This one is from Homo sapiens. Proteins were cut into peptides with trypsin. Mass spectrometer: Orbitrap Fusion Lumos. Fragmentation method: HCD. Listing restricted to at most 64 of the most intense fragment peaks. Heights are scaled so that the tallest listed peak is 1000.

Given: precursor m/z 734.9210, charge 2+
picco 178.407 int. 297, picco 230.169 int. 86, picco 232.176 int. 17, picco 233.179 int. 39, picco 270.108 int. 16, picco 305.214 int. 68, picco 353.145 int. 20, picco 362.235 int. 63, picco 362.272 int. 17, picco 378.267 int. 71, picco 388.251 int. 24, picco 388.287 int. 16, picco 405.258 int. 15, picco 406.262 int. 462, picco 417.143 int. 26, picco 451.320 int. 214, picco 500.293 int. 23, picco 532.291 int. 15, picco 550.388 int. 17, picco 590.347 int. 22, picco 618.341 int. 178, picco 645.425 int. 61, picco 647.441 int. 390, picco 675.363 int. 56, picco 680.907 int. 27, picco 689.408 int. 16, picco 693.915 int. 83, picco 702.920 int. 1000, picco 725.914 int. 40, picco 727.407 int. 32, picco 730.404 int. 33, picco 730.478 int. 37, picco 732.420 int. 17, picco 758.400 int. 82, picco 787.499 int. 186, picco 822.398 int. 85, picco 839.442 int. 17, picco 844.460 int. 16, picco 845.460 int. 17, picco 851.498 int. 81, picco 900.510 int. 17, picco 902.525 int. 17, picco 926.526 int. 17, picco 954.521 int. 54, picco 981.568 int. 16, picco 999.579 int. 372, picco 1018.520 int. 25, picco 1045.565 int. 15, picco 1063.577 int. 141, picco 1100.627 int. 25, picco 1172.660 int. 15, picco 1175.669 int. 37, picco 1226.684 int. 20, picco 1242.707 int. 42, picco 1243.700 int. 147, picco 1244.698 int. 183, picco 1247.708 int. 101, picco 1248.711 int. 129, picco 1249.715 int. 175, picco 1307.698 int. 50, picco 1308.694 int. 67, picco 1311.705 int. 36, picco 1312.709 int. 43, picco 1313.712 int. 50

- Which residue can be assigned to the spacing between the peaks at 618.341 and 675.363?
  The gap comes to 57.022. The residue that fits is glycine (G), residue mass 57.021.

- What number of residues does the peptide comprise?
  Length: 8 residues.

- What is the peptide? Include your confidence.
  * [TMTpro]-TPDGM[Oxidation]PVK[TMTpro] (near certain, 99%)

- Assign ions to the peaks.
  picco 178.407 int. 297 unassigned, picco 230.169 int. 86 unassigned, picco 232.176 int. 17 unassigned, picco 233.179 int. 39 unassigned, picco 270.108 int. 16 int PDG, picco 305.214 int. 68 intact tag, picco 353.145 int. 20 unassigned, picco 362.235 int. 63 unassigned, picco 362.272 int. 17 unassigned, picco 378.267 int. 71 a1, picco 388.251 int. 24 unassigned, picco 388.287 int. 16 unassigned, picco 405.258 int. 15 unassigned, picco 406.262 int. 462 b1, picco 417.143 int. 26 int PDGM[Oxidation], picco 451.320 int. 214 y1, picco 500.293 int. 23 y7-CH4SO++, picco 532.291 int. 15 y7++, picco 550.388 int. 17 y2, picco 590.347 int. 22 a3, picco 618.341 int. 178 b3, picco 645.425 int. 61 unassigned, picco 647.441 int. 390 y3, picco 675.363 int. 56 b4, picco 680.907 int. 27 unassigned, picco 689.408 int. 16 unassigned, picco 693.915 int. 83 unassigned, picco 702.920 int. 1000 parent-CH4SO++, picco 725.914 int. 40 parent-H2O++, picco 727.407 int. 32 unassigned, picco 730.404 int. 33 unassigned, picco 730.478 int. 37 y4-CH4SO, picco 732.420 int. 17 unassigned, picco 758.400 int. 82 b5-CH4SO, picco 787.499 int. 186 y5-CH4SO, picco 822.398 int. 85 b5, picco 839.442 int. 17 unassigned, picco 844.460 int. 16 unassigned, picco 845.460 int. 17 unassigned, picco 851.498 int. 81 y5, picco 900.510 int. 17 unassigned, picco 902.525 int. 17 y6-CH4SO, picco 926.526 int. 17 unassigned, picco 954.521 int. 54 b7-CH4SO, picco 981.568 int. 16 unassigned, picco 999.579 int. 372 y7-CH4SO, picco 1018.520 int. 25 b7, picco 1045.565 int. 15 y7-H2O, picco 1063.577 int. 141 y7, picco 1100.627 int. 25 unassigned, picco 1172.660 int. 15 unassigned, picco 1175.669 int. 37 unassigned, picco 1226.684 int. 20 unassigned, picco 1242.707 int. 42 unassigned, picco 1243.700 int. 147 unassigned, picco 1244.698 int. 183 unassigned, picco 1247.708 int. 101 unassigned, picco 1248.711 int. 129 unassigned, picco 1249.715 int. 175 unassigned, picco 1307.698 int. 50 unassigned, picco 1308.694 int. 67 unassigned, picco 1311.705 int. 36 unassigned, picco 1312.709 int. 43 unassigned, picco 1313.712 int. 50 unassigned

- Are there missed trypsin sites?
  Zero.